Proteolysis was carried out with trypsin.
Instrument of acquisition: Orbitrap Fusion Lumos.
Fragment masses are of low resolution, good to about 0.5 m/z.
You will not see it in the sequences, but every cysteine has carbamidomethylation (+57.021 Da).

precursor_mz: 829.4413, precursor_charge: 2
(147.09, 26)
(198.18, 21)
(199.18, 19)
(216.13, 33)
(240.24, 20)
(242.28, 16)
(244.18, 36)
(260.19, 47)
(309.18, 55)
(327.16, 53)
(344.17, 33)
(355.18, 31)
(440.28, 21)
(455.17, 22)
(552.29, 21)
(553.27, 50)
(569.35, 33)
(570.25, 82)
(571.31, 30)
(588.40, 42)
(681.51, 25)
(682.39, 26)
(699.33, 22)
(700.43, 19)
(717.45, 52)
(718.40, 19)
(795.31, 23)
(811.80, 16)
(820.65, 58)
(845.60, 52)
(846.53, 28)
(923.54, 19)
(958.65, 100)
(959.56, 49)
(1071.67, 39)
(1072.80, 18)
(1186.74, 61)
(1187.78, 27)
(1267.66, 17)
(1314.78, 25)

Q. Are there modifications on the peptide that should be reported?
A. None to report.

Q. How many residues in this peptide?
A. Residue count: 14.

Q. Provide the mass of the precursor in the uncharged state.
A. It is 1656.868 Da, since (m/z − 1.00728) × 2 gives that value.

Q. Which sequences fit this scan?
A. QSQQDILQENTILK 99%

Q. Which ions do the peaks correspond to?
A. [(147.09, "y1"), (260.19, "y2"), (588.40, "y5"), (717.45, "y6"), (845.60, "y7"), (958.65, "y8"), (1071.67, "y9"), (1186.74, "y10"), (1314.78, "y11"), (216.13, "b2"), (344.17, "b3"), (242.28, "y2-H2O"), (198.18, "b2-H2O"), (327.16, "b3-NH3"), (455.17, "b4-NH3"), (569.35, "b5-H2O"), (570.25, "b5-NH3"), (682.39, "b6-H2O"), (795.31, "b7-H2O"), (923.54, "b8-H2O"), (1267.66, "b11-H2O"), (820.65, "precursor-H2O^2"), (571.31, "b5-NH3 iso1"), (718.40, "y6 iso1"), (846.53, "y7 iso1"), (959.56, "y8 iso1"), (1072.80, "y9 iso1"), (1187.78, "y10 iso1")]

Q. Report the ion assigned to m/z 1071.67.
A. You are looking at y9 at m/z 1071.67, which corresponds to the last 9 residues (ILQENTILK), charge 1+.

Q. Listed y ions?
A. y1, y2, y5, y6, y7, y8, y9, y10 and y11.